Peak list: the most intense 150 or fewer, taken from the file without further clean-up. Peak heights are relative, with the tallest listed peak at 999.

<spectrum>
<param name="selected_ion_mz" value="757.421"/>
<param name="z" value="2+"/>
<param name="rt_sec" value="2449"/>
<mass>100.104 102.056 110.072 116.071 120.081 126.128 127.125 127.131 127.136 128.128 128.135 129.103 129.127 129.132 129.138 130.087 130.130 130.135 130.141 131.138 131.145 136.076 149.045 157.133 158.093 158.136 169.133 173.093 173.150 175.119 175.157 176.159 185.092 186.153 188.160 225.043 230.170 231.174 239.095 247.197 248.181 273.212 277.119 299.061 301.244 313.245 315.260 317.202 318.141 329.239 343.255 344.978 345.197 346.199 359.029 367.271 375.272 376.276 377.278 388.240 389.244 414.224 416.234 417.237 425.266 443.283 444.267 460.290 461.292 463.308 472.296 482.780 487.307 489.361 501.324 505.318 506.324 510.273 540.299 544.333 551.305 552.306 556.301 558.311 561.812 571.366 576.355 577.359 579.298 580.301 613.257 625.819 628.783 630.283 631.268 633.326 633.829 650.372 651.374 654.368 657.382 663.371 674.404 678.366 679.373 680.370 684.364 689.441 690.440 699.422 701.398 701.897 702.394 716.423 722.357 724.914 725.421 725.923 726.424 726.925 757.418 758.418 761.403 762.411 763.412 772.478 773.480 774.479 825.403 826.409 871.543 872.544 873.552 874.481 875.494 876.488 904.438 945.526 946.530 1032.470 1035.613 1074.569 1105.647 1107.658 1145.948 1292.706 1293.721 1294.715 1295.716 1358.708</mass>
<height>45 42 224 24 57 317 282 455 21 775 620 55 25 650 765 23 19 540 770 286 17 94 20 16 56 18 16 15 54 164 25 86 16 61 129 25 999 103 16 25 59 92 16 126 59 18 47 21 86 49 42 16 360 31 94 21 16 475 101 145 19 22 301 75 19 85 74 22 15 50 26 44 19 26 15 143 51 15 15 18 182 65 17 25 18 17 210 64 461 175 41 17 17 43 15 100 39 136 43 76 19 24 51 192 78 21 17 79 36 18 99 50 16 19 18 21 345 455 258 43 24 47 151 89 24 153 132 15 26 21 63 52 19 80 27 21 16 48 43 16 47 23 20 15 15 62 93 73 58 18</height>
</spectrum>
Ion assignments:
imm E	102.056
reporter ion	126.128
reporter ion	127.125
reporter ion	127.131
reporter ion	127.136
reporter ion	128.128
reporter ion	128.135
reporter ion	129.127
reporter ion	129.132
reporter ion	129.138
reporter ion	130.130
reporter ion	130.135
reporter ion	130.141
reporter ion	131.138
reporter ion	131.145
imm Y	136.076
tag ion	230.170
tag ion iso1	231.174
a1	317.202
b1	345.197
b1 iso1	346.199
y1	376.276
y1 iso1	377.278
a2	388.240
a2 iso1	389.244
b2	416.234
b2 iso1	417.237
y2-H2O	487.307
y2	505.318
y2 iso1	506.324
a3	551.305
a3 iso1	552.306
y3	576.355
y3 iso1	577.359
b3	579.298
b3 iso1	580.301
a4	650.372
a4 iso1	651.374
b4	678.366
b4 iso1	679.373
b4 iso2	680.370
y4	689.441
y4 iso1	690.440
prec-CH4SO²⁺	725.421
prec-CH4SO²⁺ iso1	725.923
prec-CH4SO²⁺ iso2	726.424
prec-CH4SO²⁺ iso3	726.925
prec²⁺	757.418
b5-CH4SO	761.403
b5-CH4SO iso1	762.411
b5-CH4SO iso2	763.412
y5-CH4SO	772.478
y5-CH4SO iso1	773.480
y5-CH4SO iso2	774.479
b5	825.403
b5 iso1	826.409
y6-CH4SO	871.543
y6-CH4SO iso1	872.544
y6-CH4SO iso2	873.552
b7-CH4SO	945.526
b7-CH4SO iso1	946.530
b8-CH4SO	1074.569
y8-CH4SO	1105.647
Assignment: (tmt)-DAYVM(ox)IAEK(tmt)
Conf.: high, 99%
Elemental formula: C62[13C]8H114N12[15N]2O20S
Share of listed intensity explained: 77%
Cleavages seen: 8 of 8
Organism: Mus musculus
Observed mass: 1512.827 Da
Order taken from the database: none

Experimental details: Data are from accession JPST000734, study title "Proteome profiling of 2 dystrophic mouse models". The biological material was derived from Mus musculus. The sample: strain: C57BL/6 background; material: tibialis anterior muscle; health: mixed: healthy and Duchenne muscular dystrophy models; multiplexed genotypes: wild type, mdx, mdx52 (3 mice each); fraction: IEF fraction 37. Enzymatic digestion was performed using trypsin. MS/MS on Q Exactive, fragmentation by HCD.